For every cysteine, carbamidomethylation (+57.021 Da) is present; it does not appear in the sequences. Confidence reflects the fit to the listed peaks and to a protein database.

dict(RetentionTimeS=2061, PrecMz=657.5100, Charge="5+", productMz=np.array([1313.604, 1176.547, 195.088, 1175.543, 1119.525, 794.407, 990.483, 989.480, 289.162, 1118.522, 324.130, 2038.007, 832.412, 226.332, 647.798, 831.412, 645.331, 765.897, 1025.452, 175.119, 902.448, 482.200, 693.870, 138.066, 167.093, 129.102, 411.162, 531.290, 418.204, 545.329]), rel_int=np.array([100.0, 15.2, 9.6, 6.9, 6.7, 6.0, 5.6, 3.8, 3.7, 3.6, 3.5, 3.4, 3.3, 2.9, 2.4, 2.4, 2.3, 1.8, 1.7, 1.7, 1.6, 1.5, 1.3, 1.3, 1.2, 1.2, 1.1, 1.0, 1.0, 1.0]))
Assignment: AGEASAESTGAADGAPQEEGEAKKTEAPAAGPEAK, probability 60%
Fragment ions: 129.10: y1-H2O, 794.41: y9-NH3, 1176.55: y24^2, 2038.01: y20
Probably mixed in: HGESAWNLENR (2+, m/z 656.80): 175.12: y1, 195.09: b2, 289.16: y2, 324.13: b3, 411.16: b4, 418.20: y3, 482.20: b5, 531.29: y4, 645.33: y5, 831.41: y6, 902.45: y7, 989.48: y8, 1118.52: y9, 1175.54: y10

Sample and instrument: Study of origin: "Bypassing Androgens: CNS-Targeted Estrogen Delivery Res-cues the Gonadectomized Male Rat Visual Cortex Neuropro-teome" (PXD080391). Source species: Rattus norvegicus. Sample conditions: strain: Brown Norway; material: visual cortex. Digestion protease: trypsin. Mass spectrometer: Orbitrap Exploris 480.